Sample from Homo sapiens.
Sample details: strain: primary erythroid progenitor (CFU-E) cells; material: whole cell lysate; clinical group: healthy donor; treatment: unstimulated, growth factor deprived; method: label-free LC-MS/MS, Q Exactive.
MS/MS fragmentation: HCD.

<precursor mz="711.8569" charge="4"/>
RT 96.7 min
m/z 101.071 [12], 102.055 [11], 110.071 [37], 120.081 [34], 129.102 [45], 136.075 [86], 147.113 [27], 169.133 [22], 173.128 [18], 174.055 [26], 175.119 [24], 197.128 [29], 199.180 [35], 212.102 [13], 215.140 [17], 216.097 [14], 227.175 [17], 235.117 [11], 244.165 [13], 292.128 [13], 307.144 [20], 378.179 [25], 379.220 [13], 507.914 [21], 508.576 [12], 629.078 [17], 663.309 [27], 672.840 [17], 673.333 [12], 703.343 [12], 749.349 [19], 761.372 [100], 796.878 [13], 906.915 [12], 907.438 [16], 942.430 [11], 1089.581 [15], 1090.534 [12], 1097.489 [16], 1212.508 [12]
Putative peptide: ILNHPGQISAGYAPVLDC(+57.02)HTAHIAC(+57.02)K picked at isotope +1
Match confidence: 40%
Runners-up: ILN(+0.98)HPGQISAGYAPVLDC(+57.02)HTAHIAC(+57.02)K (confidence 30%); ILNHPGQ(+0.98)ISAGYAPVLDC(+57.02)HTAHIAC(+57.02)K (confidence 20%)
Source protein: Elongation factor 1-alpha 1 (EEF1A1, P68104); Organism: Homo sapiens
Annotated peaks (best match): [(101.071, "Q immonium"), (110.071, "H immonium"), (129.102, "y(1)-H2O"), (136.075, "Y immonium"), (147.113, "y(1)"), (169.133, "internal-PV-CO"), (197.128, "internal-PV"), (199.180, "a(2)"), (216.097, "internal-SAG"), (227.175, "b(2)"), (235.117, "internal-HP"), (292.128, "internal-AGY"), (307.144, "y(2)"), (378.179, "y(3)"), (507.914, "y(13)+++"), (663.309, "y(11)++"), (761.372, "y(13)++"), (796.878, "y(14)++"), (906.915, "y(16)++"), (942.430, "y(17)++"), (1097.489, "y(9)"), (1212.508, "y(10)")]